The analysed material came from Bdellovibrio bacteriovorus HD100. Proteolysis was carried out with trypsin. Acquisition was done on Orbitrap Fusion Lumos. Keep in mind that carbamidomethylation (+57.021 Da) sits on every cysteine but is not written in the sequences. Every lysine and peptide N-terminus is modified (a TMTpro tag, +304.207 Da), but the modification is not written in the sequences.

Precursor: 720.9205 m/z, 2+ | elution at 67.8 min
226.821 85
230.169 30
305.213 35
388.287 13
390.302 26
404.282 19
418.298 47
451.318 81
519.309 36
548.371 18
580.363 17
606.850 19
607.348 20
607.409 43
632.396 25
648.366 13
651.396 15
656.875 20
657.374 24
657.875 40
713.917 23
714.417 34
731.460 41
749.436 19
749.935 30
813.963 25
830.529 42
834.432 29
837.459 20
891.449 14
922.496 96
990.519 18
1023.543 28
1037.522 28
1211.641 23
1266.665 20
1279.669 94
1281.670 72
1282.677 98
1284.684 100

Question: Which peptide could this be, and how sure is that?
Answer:
- IWDDGVK, 98%

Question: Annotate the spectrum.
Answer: y1 at 451.318, b1 at 418.298, y3 at 607.409, cleaved tag at 305.213, b4 at 834.432, y6 at 1023.543, a1 at 390.302, y5 at 837.459, b6 at 990.519, b5 at 891.449